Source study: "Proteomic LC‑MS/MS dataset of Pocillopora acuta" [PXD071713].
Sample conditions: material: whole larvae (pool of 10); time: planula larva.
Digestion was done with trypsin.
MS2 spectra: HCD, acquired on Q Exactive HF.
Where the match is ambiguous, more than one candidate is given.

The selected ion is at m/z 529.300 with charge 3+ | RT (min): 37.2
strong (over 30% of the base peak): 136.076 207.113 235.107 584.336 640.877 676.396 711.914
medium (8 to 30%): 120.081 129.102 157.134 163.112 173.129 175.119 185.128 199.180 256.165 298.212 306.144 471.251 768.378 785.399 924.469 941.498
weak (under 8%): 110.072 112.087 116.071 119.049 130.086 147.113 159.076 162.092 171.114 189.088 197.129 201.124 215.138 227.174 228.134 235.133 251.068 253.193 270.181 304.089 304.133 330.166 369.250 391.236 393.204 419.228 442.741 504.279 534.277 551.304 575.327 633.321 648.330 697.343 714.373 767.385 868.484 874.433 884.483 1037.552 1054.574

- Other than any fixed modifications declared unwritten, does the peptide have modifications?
  No, none to report.

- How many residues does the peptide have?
  It contains 14 residues.

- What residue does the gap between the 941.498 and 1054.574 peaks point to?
  A difference of 113.076 is observed; it matches leucine or isoleucine (L/I), residue mass 113.084.

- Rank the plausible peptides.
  {"YAALLIGVAYGYRR": "99%"}

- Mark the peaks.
  imm Y 136.076 | y12^2+ 676.396 | a2 207.113 | y10^2+ 584.336 | b2 235.107 | y13^2+ 711.914 | y11^2+ 640.877 | y8^2+ 471.251 | b3 306.144 | y1 175.119 | y8-17 924.469 | int LL-28 199.180 | int AL 185.128 | y6-17 768.378 | y8 941.498 | int AL-28 157.134 | y6 785.399 | int ALL 298.212 | int AAL 256.165 | int LL 227.174 | y9-17 1037.552 | y5-17 697.343 | int AALL 369.250 | y4 551.304 | y9 1054.574 | y4-17 534.277 | b4 419.228 | y7^2+ 442.741 | y5 714.373 | imm R-17 112.087 | a4 391.236 | int GVA 228.134 | int IG 171.114 | y6^2+ 393.204 | int IGV 270.181

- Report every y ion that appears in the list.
  y1, y4, y5, y6, y7, y8, y9, y10, y11, y12 and y13.